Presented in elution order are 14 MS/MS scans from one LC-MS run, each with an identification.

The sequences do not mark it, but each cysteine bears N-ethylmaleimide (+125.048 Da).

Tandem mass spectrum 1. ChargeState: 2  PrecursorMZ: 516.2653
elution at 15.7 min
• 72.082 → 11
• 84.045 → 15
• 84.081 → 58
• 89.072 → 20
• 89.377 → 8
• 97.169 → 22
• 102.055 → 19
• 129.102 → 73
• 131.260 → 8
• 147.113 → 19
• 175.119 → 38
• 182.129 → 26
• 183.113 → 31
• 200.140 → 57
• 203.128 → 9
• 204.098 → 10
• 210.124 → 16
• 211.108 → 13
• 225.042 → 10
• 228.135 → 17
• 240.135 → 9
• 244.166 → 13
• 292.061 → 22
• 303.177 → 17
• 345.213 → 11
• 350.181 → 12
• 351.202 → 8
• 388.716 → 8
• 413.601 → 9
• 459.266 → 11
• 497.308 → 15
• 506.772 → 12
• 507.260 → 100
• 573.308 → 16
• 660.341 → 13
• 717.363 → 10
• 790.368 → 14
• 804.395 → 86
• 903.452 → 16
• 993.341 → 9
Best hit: QVSGSNGVQR
Conf.: 99%
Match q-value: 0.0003
Observed mass: 1030.516 Da
Assignments:
- 72.082: imm(V)
- 84.045: imm(Q-17)
- 175.119: y1
- 200.140: a2
- 210.124: b2-18
- 211.108: b2-17
- 228.135: b2
- 303.177: y2
- 350.181: y7-18^2
- 459.266: y4
- 507.260: precursor-18^2
- 573.308: y5
- 660.341: y6
- 717.363: y7
- 804.395: y8

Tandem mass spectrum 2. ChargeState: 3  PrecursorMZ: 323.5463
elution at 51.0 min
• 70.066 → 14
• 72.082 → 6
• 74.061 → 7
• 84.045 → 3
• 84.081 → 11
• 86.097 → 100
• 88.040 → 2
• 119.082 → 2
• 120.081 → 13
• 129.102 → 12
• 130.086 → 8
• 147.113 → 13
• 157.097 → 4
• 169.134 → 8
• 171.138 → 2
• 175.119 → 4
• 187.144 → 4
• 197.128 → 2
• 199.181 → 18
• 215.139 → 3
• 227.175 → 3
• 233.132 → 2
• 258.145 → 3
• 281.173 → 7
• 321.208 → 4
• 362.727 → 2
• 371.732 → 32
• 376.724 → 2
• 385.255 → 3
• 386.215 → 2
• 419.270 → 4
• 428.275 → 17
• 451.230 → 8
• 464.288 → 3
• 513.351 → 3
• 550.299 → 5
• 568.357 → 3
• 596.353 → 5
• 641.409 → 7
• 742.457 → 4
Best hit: LLTQRPLK
Conf.: 99%
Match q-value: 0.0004
From protein: RNA helicase aquarius (salsa, Q7KSN8)
Taxon: Drosophila melanogaster
Observed mass: 967.617 Da
Assignments:
- 70.066: imm(P)
- 74.061: y1^2
- 84.045: imm(Q-17)
- 84.081: imm(K-17)
- 86.097: imm(L/I)
- 129.102: y1-18
- 130.086: y1-17
- 147.113: y1
- 187.144: int(LT-28)
- 197.128: int(LT-18)
- 199.181: a2
- 215.139: int(LT)
- 227.175: b2
- 321.208: y5^2
- 362.727: y6-18^2
- 371.732: y6^2
- 386.215: int(TQR)
- 419.270: y7-18^2
- 428.275: y7^2
- 513.351: y4
- 641.409: y5
- 742.457: y6

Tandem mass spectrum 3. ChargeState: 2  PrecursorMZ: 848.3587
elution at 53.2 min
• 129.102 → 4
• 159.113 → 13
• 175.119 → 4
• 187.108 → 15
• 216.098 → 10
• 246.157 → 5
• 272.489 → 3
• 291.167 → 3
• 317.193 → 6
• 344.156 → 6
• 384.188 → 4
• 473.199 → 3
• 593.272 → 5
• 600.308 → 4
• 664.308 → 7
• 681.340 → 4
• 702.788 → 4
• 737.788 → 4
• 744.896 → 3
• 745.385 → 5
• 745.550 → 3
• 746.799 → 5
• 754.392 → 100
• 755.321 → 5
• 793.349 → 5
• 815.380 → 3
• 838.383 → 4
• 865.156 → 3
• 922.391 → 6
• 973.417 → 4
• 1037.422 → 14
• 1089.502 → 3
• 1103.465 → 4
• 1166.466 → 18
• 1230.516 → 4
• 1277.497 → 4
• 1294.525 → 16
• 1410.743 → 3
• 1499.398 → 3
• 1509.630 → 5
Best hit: SVSQQEDEEAEM[Oxidation]AAR
Conf.: 99%
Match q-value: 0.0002
Observed mass: 1694.703 Da
Assignments:
- 159.113: a2
- 175.119: y1
- 187.108: b2
- 216.098: int(SQ)
- 246.157: y2
- 317.193: y3
- 344.156: int(SQQ)
- 384.188: b4-18
- 473.199: int(SQQE)
- 593.272: y5
- 600.308: y6-64
- 664.308: y6
- 702.788: y12-18^2
- 746.799: y13-17^2
- 793.349: y7
- 922.391: y8
- 973.417: y9-64
- 1037.422: y9
- 1166.466: y10
- 1277.497: y11-17
- 1294.525: y11
- 1509.630: y13

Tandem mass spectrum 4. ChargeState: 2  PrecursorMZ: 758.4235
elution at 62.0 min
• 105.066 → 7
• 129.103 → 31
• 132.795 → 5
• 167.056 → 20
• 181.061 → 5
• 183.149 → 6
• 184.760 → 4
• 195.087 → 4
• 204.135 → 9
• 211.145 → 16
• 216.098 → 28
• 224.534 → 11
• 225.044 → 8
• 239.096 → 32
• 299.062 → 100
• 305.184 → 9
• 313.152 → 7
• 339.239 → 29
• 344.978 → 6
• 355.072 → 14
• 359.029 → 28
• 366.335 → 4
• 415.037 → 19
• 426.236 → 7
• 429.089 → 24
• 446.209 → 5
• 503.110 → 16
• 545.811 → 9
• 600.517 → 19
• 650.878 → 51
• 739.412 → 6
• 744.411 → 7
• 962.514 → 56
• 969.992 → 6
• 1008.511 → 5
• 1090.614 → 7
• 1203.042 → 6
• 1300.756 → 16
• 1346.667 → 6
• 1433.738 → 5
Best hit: SQPLKPTASSTLTGK
Conf.: 90%
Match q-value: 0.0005
From protein: Uncharacterized protein, isoform B (BEST:LD19244, Q9VID9)
Taxon: Drosophila melanogaster
Observed mass: 1514.832 Da
Assignments:
- 129.103: y1-18
- 204.135: y2
- 216.098: b2
- 305.184: y3
- 313.152: b3
- 339.239: int(PLK)
- 426.236: b4
- 545.811: y11^2
- 650.878: y13^2
- 962.514: y10
- 1090.614: y11
- 1300.756: y13

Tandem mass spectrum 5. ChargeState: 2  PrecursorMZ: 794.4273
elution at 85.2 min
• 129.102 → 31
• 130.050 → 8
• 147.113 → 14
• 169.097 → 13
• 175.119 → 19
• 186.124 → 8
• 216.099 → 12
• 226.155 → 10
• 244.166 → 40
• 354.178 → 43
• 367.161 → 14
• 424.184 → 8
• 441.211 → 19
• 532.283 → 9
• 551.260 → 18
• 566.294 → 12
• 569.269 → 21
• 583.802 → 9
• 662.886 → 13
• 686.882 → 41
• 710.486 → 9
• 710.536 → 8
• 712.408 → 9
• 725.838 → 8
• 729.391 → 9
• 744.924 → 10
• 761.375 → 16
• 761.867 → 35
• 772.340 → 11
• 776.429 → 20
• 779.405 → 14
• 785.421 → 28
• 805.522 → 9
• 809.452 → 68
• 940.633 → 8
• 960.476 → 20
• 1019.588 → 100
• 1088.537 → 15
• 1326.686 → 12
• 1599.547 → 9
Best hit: QSPAGQPLPPGGSAVPK
Conf.: 90%
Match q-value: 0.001
Observed mass: 1586.840 Da
Assignments:
- 129.102: y1-18
- 147.113: y1
- 169.097: int(PA)
- 216.099: b2
- 226.155: y2-18
- 244.166: y2
- 354.178: int(PAGQ)
- 367.161: b4-17
- 424.184: b5-17
- 441.211: b5
- 551.260: b6-18
- 569.269: b6
- 686.882: y15^2
- 779.405: b8
- 785.421: precursor-18^2
- 809.452: y9
- 1019.588: y11
- 1326.686: b15-18

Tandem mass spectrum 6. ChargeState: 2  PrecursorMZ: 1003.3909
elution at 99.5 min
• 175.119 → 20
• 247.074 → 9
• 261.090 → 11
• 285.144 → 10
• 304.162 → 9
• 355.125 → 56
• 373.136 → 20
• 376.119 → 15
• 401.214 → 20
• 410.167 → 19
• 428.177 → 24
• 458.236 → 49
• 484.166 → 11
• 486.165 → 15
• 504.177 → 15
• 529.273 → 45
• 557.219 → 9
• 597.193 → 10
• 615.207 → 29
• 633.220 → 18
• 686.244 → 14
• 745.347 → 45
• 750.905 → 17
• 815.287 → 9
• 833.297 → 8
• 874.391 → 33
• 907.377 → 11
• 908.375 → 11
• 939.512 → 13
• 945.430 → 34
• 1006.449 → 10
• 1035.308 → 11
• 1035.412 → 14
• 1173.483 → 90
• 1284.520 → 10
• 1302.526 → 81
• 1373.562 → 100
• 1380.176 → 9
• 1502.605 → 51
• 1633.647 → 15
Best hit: EGADMEAECAESEAGPER
Conf.: 99%
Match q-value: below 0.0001
From protein: Ubiquitin carboxyl-terminal hydrolase (Usp5, Q9VZU7)
Taxon: Drosophila melanogaster
Observed mass: 2004.767 Da
Assignments:
- 175.119: y1
- 247.074: int(DM)
- 261.090: int(ME)
- 304.162: y2
- 355.125: b4-18
- 373.136: b4
- 376.119: int(DME)
- 401.214: y3
- 458.236: y4
- 486.165: b5-18
- 504.177: b5
- 529.273: y5
- 615.207: b6-18
- 633.220: b6
- 686.244: b7-18
- 745.347: y7
- 815.287: b8-18
- 833.297: b8
- 874.391: y8
- 945.430: y9
- 1173.483: y10
- 1284.520: y11-18
- 1302.526: y11
- 1373.562: y12
- 1502.605: y13
- 1633.647: y14

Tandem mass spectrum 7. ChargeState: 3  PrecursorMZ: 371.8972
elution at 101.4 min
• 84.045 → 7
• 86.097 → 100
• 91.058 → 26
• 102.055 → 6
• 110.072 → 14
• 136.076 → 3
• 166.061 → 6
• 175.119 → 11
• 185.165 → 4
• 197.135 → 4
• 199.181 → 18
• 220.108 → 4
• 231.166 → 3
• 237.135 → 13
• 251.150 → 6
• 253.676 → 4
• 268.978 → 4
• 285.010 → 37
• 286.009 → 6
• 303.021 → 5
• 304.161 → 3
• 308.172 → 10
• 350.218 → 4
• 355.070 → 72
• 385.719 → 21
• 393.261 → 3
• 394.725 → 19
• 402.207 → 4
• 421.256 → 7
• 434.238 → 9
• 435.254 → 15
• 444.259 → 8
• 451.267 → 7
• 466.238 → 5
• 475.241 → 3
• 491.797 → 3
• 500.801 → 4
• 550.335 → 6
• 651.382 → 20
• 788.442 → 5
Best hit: LIVHTVYIR
Conf.: 99%
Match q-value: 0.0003
From protein: Mediator of RNA polymerase II transcription subunit 14 (MED14, Q9W0P8)
Taxon: Drosophila melanogaster
Observed mass: 1112.670 Da
Assignments:
- 86.097: imm(L/I)
- 110.072: imm(H)
- 136.076: imm(Y)
- 175.119: y1
- 199.181: a2
- 237.135: int(VH)
- 350.218: int(IVH)
- 385.719: y6-18^2
- 394.725: y6^2
- 434.238: y3-17
- 435.254: y7-18^2
- 444.259: y7^2
- 451.267: y3
- 491.797: y8-18^2
- 500.801: y8^2
- 550.335: y4
- 651.382: y5
- 788.442: y6

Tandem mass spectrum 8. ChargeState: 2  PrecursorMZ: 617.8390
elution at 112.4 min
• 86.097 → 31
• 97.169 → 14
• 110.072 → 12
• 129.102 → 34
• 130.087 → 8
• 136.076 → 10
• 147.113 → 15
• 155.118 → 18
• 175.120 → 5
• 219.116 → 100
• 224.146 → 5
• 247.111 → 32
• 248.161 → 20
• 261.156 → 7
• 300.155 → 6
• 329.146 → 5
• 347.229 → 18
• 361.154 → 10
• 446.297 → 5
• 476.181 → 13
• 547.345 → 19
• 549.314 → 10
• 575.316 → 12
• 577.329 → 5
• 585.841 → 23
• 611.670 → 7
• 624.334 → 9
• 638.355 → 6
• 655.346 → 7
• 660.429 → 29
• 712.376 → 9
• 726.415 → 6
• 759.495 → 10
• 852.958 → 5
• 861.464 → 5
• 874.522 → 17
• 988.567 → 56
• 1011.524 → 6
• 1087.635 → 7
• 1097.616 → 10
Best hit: M[Oxidation]VNDVITVVTK
Conf.: 99%
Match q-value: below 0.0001
From protein: DNA damage-binding protein 1 (pic, Q9XYZ5)
Taxon: Drosophila melanogaster
Observed mass: 1233.663 Da
Assignments:
- 86.097: imm(L/I)
- 129.102: y1-18
- 130.087: y1-17
- 147.113: y1
- 219.116: a2
- 247.111: b2
- 248.161: y2
- 329.146: int(VND)
- 347.229: y3
- 361.154: b3
- 446.297: y4
- 476.181: b4
- 547.345: y5
- 585.841: precursor-64^2
- 624.334: b6-64
- 660.429: y6
- 759.495: y7
- 874.522: y8
- 988.567: y9
- 1087.635: y10

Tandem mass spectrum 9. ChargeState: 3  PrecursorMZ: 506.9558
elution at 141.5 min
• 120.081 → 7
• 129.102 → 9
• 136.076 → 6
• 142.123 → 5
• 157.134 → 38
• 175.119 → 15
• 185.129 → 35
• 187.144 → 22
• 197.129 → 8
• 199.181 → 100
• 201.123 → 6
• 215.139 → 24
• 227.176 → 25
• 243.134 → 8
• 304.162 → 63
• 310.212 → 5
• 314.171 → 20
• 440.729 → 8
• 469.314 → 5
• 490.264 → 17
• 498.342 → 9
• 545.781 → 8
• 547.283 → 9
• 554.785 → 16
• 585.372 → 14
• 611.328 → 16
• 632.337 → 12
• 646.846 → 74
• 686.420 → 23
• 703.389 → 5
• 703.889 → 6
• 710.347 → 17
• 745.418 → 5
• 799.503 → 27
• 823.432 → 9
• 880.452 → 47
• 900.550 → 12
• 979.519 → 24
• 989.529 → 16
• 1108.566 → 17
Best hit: LIALEVGLYKDER
Conf.: 99%
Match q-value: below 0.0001
From protein: Intermembrane lipid transfer protein Vps13 (Vps13, A1Z713)
Taxon: Drosophila melanogaster
Observed mass: 1517.846 Da
Assignments:
- 136.076: imm(Y)
- 157.134: int(IA-28)
- 175.119: y1
- 185.129: int(IA)
- 199.181: a2
- 215.139: int(LE-28)
- 227.176: b2
- 243.134: int(LE)
- 304.162: y2
- 314.171: int(ALE)
- 440.729: y7^2
- 490.264: y8^2
- 545.781: y9-18^2
- 547.283: y4
- 554.785: y9^2
- 611.328: y10^2
- 646.846: y11^2
- 703.389: y12^2
- 703.889: y12^2 13C
- 710.347: y5
- 823.432: y6
- 880.452: y7
- 979.519: y8
- 1108.566: y9

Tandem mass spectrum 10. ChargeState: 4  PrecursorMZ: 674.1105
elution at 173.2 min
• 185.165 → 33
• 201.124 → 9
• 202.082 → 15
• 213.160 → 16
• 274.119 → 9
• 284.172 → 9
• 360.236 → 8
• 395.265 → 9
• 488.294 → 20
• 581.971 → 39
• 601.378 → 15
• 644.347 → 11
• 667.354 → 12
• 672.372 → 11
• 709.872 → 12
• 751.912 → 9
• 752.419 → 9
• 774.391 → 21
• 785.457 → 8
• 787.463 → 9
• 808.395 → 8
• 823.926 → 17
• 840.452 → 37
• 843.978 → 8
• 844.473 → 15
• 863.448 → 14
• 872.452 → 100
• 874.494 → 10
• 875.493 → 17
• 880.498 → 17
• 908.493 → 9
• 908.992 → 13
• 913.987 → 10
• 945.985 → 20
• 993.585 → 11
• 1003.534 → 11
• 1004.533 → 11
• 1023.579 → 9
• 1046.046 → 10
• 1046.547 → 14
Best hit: LVFGSVSLFPVENEQM[Oxidation]LRPHLHK
Conf.: 90%
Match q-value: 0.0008
From protein: Transcription-associated protein 1 (Nipped-A, Q8I8U7)
Taxon: Drosophila melanogaster
Observed mass: 2692.413 Da
Assignments:
- 185.165: a2
- 201.124: int(SL)
- 213.160: b2
- 284.172: y2
- 581.971: y14^3
- 672.372: b7-18
- 709.872: y11^2
- 774.391: y12^2
- 785.457: b8-18
- 787.463: y6
- 823.926: y13^2
- 840.452: y14-64^2
- 863.448: y14-18^2
- 872.452: y14^2
- 913.987: y15-64^2
- 945.985: y15^2
- 1046.046: y17^2
- 1046.547: y17^2 13C
Probable co-eluting peptide: SNEALKQEIESWIQGKR (3+), giving b2 202.082, y3 360.236, y4 488.294, y5 601.378, y7 874.494, y8 1003.534

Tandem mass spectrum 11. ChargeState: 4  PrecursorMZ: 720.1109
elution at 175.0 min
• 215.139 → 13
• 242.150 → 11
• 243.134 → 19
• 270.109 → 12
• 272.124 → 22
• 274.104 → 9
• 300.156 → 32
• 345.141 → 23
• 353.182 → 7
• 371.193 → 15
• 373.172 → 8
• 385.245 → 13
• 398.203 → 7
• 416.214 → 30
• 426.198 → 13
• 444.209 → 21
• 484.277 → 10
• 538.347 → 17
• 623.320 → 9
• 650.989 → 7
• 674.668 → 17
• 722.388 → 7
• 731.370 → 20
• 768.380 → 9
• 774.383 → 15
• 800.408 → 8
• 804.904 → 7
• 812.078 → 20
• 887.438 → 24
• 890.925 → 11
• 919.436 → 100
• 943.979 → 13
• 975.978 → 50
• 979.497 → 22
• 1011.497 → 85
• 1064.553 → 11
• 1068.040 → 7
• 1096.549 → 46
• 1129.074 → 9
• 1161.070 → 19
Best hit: ATDGVIEGIAIGGDRYPGSTFM[Oxidation]DHILR
Conf.: 99%
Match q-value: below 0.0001
Observed mass: 2876.414 Da
Assignments:
- 215.139: int(IE-28)
- 242.150: int(GIA)
- 243.134: int(IE)
- 270.109: b3-18
- 272.124: int(DGV)
- 274.104: int(TDG)
- 300.156: int(IEG)
- 345.141: b4
- 371.193: int(EGIA)
- 373.172: int(TDGV)
- 416.214: a5
- 426.198: b5-18
- 444.209: b5
- 538.347: y4
- 650.989: y17^3
- 674.668: y18^3
- 731.370: y20^3
- 774.383: y21^3
- 800.408: y6
- 804.904: y13^2
- 812.078: y22^3
- 887.438: y16-64^2
- 890.925: y15^2
- 919.436: y16^2
- 943.979: y17-64^2
- 975.978: y17^2
- 979.497: y18-64^2
- 1011.497: y18^2
- 1064.553: y20-64^2
- 1068.040: y19^2
- 1096.549: y20^2
- 1129.074: y21-64^2
- 1161.070: y21^2

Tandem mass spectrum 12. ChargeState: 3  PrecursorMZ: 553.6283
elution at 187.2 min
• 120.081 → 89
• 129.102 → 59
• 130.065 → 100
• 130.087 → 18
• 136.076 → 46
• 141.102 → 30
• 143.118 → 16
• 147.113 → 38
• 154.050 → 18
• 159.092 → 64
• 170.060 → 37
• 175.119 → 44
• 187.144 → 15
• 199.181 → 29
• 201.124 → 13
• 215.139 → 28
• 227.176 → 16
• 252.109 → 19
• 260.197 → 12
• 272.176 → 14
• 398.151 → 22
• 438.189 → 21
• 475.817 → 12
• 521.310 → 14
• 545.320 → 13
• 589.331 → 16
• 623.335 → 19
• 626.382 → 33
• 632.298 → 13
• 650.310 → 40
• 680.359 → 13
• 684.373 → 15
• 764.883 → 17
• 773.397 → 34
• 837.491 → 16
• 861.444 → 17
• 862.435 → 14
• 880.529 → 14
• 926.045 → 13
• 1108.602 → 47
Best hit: IWNHPDVLYNFLK
Conf.: 99%
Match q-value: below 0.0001
Observed mass: 1657.863 Da
Assignments:
- 120.081: imm(F)
- 129.102: y1-18
- 130.087: y1-17
- 136.076: imm(Y)
- 147.113: y1
- 159.092: imm(W)
- 252.109: int(NH)
- 260.197: y2
- 272.176: a2
- 438.189: int(WNH)
- 521.310: y4
- 623.335: y10^2
- 680.359: y11^2
- 684.373: y5
- 764.883: y12-17^2
- 773.397: y12^2
- 1108.602: y9

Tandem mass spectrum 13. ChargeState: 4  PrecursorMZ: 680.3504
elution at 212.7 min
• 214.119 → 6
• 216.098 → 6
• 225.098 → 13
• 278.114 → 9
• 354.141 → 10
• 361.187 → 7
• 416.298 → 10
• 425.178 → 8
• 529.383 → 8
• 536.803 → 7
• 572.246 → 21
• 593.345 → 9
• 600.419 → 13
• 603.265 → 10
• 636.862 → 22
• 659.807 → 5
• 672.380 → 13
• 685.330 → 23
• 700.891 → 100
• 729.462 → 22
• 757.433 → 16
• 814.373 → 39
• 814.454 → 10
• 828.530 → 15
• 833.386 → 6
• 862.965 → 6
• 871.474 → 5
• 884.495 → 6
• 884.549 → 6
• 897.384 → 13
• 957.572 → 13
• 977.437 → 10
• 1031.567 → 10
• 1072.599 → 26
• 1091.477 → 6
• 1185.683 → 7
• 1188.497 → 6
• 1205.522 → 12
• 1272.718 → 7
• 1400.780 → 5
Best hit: SHEAFLEYNNLGASLDEVEAILKR
Conf.: 99%
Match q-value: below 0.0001
From protein: Karst, isoform E (kst, A8JNJ6)
Taxon: Drosophila melanogaster
Observed mass: 2717.372 Da
Assignments:
- 216.098: int(GAS)
- 225.098: b2
- 278.114: int(YN)
- 354.141: b3
- 416.298: y3
- 425.178: b4
- 529.383: y4
- 536.803: y9^2
- 572.246: b5
- 593.345: y10^2
- 600.419: y5
- 603.265: b10^2
- 636.862: y11^2
- 659.807: b11^2
- 672.380: y12^2
- 685.330: b6
- 700.891: y13^2
- 729.462: y6
- 757.433: y14^2
- 814.373: b7
- 814.454: y15^2
- 828.530: y7
- 862.965: y16-17^2
- 871.474: y16^2
- 957.572: y8
- 977.437: b8
- 1072.599: y9
- 1091.477: b9
- 1185.683: y10
- 1188.497: b10-17
- 1205.522: b10
- 1272.718: y11
- 1400.780: y13

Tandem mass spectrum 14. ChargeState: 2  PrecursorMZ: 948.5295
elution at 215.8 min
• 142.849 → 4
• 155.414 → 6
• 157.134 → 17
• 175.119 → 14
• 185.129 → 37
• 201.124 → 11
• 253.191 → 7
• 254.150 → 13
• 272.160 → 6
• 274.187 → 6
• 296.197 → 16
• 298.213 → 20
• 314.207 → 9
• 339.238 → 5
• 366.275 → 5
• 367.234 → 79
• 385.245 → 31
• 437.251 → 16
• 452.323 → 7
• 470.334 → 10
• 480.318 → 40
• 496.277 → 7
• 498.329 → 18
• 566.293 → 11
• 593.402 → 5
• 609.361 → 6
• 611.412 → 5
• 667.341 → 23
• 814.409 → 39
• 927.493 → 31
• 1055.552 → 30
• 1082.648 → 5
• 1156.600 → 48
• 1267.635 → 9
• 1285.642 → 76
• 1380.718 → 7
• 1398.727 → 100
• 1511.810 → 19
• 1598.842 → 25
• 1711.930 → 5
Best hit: ALLSIIETQLFTEYVR
Conf.: 99%
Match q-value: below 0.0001
From protein: tRNA (cytosine(34)-C(5))-methyltransferase (Nsun2, Q9W4M9)
Taxon: Drosophila melanogaster
Observed mass: 1895.044 Da
Assignments:
- 157.134: a2
- 175.119: y1
- 185.129: b2
- 201.124: int(LS)
- 274.187: y2
- 296.197: int(LLS-18)
- 298.213: b3
- 314.207: int(LLS)
- 367.234: b4-18
- 385.245: b4
- 437.251: y3
- 470.334: a5
- 480.318: b5-18
- 498.329: b5
- 566.293: y4
- 593.402: b6-18
- 611.412: b6
- 667.341: y5
- 814.409: y6
- 927.493: y7
- 1055.552: y8
- 1082.648: b10
- 1156.600: y9
- 1267.635: y10-18
- 1285.642: y10
- 1380.718: y11-18
- 1398.727: y11
- 1511.810: y12
- 1598.842: y13
- 1711.930: y14

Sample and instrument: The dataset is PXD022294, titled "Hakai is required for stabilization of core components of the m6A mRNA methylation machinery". Origin (species): Drosophila melanogaster. Experimental condition: strain: S2R+; material: cells; genotype: control knockdown (lacZ dsRNA). Enzyme: trypsin. Spectra were recorded on Q Exactive Plus using HCD fragmentation.